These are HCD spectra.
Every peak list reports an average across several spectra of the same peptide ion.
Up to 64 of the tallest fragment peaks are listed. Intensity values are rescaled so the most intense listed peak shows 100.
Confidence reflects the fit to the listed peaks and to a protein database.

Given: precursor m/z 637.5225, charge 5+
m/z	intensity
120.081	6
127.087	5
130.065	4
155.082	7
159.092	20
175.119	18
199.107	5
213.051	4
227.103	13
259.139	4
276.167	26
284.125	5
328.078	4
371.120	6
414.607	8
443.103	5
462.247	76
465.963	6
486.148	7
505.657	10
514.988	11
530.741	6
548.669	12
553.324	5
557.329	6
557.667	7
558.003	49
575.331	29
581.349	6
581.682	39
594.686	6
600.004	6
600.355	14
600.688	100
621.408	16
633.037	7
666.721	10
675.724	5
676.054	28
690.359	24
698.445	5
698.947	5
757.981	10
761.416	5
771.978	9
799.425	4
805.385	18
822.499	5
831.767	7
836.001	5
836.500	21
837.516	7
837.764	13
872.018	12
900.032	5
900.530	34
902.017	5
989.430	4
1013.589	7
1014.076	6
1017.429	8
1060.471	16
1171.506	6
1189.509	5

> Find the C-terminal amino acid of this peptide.
Arginine, i.e. R.

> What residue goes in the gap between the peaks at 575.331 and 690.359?
Gap of 115.028 observed, consistent with residue mass 115.027 for aspartate (D).

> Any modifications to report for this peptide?
Yes, modified as follows: an iTRAQ 4-plex tag on the N-terminus, an iTRAQ 4-plex tag on K1, an iTRAQ 4-plex tag on K6 and phosphorylation on S17.

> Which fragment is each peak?
y1 +R at 175.119; y2 +T at 276.167; y3 +W at 462.247; y4 +L at 575.331; y5 +D at 690.359; y6 +D at 805.385; b7²⁺ at 621.408; b7³⁺ at 414.607; b9²⁺ +PG at 698.445; b9³⁺ at 465.963; b10²⁺ +F at 771.978; b10³⁺ at 514.988; b11²⁺ +E at 836.500; b11³⁺ at 558.003; b12²⁺ +A at 872.018; b12³⁺ at 581.682; b13²⁺ +G at 900.530; b13³⁺ at 600.688; b14³⁺ +P at 633.037; b15³⁺ +E at 676.054; y2-NH3 at 259.139; y8-H3PO4 at 989.430; y9-H3PO4 at 1060.471; y9-H3PO4²⁺ at 530.741; y10-H3PO4 at 1189.509; int(GP-CO) at 127.087; int(GP) at 155.082; int(EP-CO) at 199.107; int(EP) at 227.103; int(EPG) at 284.125; imm(F) at 120.081; imm(W) at 159.092; b9²⁺ M+1 at 698.947

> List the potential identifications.
(itraq4)-K(itraq4)IRGPK(itraq4)EPGFEAGPEAS(ph)DDDLWTR (99%)

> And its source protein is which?
Trinucleotide repeat-containing gene 18 protein (Tnrc18, Q80WC3), residues 1905 to 1928.

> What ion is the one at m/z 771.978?
The ion at m/z 771.978 is b10²⁺, corresponding to the first 10 residues (KIRGPKEPGF), charge 2+.

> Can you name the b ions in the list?
b7, b9, b10, b11, b12, b13, b14 and b15.